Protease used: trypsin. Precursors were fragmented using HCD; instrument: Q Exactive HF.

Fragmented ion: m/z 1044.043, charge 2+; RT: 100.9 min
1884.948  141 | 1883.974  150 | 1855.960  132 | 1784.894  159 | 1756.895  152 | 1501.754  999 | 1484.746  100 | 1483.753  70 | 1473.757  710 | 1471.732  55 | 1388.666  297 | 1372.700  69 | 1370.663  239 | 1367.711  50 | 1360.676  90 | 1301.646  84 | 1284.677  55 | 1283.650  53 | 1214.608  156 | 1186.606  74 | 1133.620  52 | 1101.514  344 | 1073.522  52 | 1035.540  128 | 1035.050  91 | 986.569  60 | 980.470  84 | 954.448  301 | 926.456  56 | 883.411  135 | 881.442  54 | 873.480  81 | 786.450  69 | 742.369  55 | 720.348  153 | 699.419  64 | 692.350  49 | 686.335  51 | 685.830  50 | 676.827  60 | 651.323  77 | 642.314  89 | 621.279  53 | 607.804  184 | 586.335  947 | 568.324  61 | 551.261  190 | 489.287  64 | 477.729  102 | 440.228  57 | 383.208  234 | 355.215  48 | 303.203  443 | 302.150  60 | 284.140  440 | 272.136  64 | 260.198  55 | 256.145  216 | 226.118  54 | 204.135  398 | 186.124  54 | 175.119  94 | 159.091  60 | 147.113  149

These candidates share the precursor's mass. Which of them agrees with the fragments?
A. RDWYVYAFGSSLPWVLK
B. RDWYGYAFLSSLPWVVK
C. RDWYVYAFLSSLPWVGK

Candidate C.

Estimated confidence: 0.99
Annotated peaks: 147.11: y1, 159.09: immonium W, 186.12: y2-H2O, 204.14: y2, 256.15: int. PW-CO, 272.14: b2, 284.14: int. PW, 303.20: y3, 383.21: int. PWV, 440.23: int. PWVG, 489.29: y4, 551.26: b8++, 586.34: y5, 607.80: b9++, 621.28: b4, 642.31: b10-H2O++, 651.32: b10++, 685.83: b11-H2O++, 686.34: b11-H2O++ M+1, 692.35: a5, 699.42: y6, 720.35: b5, 742.37: b12-H2O++, 786.45: y7, 873.48: y8, 883.41: b6, 926.46: a7, 954.45: b7, 986.57: y9, 1073.52: a8, 1101.51: b8, 1186.61: a9, 1214.61: b9, 1360.68: a11, 1370.66: b11-H2O, 1388.67: b11, 1473.76: a12, 1501.75: b12, 1756.90: a14, 1784.89: b14